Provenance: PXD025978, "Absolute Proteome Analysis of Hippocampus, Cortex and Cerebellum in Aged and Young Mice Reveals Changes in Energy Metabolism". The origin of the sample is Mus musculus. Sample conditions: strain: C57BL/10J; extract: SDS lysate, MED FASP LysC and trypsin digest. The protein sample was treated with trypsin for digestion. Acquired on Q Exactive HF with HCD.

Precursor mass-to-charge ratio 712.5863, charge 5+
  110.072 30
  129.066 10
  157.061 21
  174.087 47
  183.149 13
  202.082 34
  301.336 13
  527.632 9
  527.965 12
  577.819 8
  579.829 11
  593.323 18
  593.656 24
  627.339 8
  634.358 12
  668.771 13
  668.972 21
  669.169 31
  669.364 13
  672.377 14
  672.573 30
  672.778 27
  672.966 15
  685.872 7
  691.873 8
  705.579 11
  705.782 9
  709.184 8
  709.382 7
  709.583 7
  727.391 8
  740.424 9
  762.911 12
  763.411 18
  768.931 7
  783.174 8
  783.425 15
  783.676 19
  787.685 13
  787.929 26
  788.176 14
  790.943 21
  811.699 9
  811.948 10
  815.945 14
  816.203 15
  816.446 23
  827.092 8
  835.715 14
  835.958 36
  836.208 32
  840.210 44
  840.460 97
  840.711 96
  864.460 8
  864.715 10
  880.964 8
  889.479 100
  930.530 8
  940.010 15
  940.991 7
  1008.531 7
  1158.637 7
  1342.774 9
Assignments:
930.530 → y8
577.819 → y10^2 +SH
634.358 → y11^2 +L
691.873 → y12^2 +D
727.391 → y13^2 +A
762.911 → y14^2 +A
889.479 → y17^2 +PGV
593.323 → y17^3
1008.531 → y19^2 +HT
864.460 → y24^3
202.082 → b2 +NS
940.010 → b17^2
880.964 → y17-17^2
763.411 → b14-18^2
174.087 → a2
709.184 → parent-17^5
110.072 → H immonium
593.656 → y17^3 isotope
709.382 → parent-17^5 isotope
709.583 → parent-17^5 2nd isotope
Match: NSPLVSRLTLYDIAHTPGVAADLSHIETRANVK
Match confidence: very likely, 90%
Elemental formula: C156H256N46O49
Calculated monoisotopic mass: 3557.8954 Da
Protein's organism: Mus musculus
Precursor neutral mass: 3557.895 Da
Residues the ladder does not order: N1-S2, P3-T9, L10-A14, H15-T16, G18-V19, S24-H25, I26-K33